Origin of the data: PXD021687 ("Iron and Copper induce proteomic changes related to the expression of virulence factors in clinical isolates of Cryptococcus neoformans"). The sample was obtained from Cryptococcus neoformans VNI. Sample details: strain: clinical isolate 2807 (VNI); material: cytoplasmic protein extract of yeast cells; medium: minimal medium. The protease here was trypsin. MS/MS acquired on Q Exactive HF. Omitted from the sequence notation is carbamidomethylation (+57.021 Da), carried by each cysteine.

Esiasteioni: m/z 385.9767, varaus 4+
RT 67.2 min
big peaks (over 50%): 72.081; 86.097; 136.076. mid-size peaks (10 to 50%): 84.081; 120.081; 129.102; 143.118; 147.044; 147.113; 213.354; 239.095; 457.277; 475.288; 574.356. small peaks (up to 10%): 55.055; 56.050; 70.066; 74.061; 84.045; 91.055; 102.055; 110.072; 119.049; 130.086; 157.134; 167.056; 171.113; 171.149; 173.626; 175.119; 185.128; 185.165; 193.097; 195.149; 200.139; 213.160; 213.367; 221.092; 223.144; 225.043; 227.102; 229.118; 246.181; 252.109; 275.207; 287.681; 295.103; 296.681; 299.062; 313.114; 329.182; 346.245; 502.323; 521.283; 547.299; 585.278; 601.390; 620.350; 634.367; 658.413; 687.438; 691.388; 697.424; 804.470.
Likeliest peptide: YGLNHVVALVEAKK
Probability: 0.99
Could also be: nothing close
Theoretical neutral mass: 1539.8773 Da
Precursor error: +0.2 ppm
Intensity explained: 73%
Bond coverage: 8 of 13
Taxon: Cryptococcus neoformans
Interpreted peaks: 147.11 y1 | 74.06 y1++ | 275.21 y2 | 346.25 y3 | 173.63 y3++ | 475.29 y4 | 574.36 y5 | 287.68 y5++ | 687.44 y6 | 221.09 b2 | 585.28 b5 | 129.10 y1-H2O | 130.09 y1-NH3 | 457.28 y4-H2O | 193.10 a2 | 143.12 int(GL-CO) | 157.13 int(AL-CO) | 171.11 int(GL) | 185.13 int(AL) | 185.17 int(LV-CO) | 200.14 int(AK) | 213.16 int(LV) | 229.12 int(VE) | 252.11 int(NH) | 329.18 int(EAK) | 72.08 Imm-V | 84.05 Imm-E-H2O | 84.08 Imm-K-NH3 | 86.10 Imm-L/I | 102.06 Imm-E | 110.07 Imm-H | 136.08 Imm-Y